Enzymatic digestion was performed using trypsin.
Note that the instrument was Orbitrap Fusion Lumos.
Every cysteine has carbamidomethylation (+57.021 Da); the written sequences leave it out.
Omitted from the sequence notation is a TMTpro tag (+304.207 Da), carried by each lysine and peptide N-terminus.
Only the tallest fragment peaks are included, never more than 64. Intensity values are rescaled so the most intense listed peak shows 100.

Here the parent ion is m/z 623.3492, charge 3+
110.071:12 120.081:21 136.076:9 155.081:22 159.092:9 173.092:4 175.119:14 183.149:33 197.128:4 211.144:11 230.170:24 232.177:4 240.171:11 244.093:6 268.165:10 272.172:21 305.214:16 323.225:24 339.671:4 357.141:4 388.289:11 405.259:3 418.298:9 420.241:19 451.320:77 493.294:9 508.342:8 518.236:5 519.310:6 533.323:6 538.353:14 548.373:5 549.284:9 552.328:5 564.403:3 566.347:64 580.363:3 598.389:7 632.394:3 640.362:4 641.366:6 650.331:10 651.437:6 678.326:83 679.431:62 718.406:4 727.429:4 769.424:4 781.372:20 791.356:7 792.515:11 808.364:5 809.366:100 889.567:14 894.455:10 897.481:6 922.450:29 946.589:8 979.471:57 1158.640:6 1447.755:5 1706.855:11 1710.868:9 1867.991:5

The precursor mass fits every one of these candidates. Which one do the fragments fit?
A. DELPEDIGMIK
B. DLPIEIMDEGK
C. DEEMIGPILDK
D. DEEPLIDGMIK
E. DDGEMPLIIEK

Answer: C (DEEMIGPILDK). b and y ions that find a matching peak: 4 for A, 4 for B, 12 for C, 5 for D and 3 for E.

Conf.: 99%
Fragment matches:
| m/z | ion |
|---|---|
| 451.320 | y1 |
| 566.347 | y2 |
| 679.431 | y3 |
| 792.515 | y4 |
| 889.567 | y5 |
| 946.589 | y6 |
| 420.241 | b1 |
| 549.284 | b2 |
| 678.326 | b3 |
| 809.366 | b4 |
| 922.450 | b5 |
| 979.471 | b6 |
| 791.356 | b4-H2O |
| 650.331 | a3 |
| 781.372 | a4 |
| 894.455 | a5 |
| 155.081 | int(GP) |
| 183.149 | int(PI-CO) |
| 211.144 | int(PI) |
| 268.165 | int(IGP) |
| 305.214 | whole tag |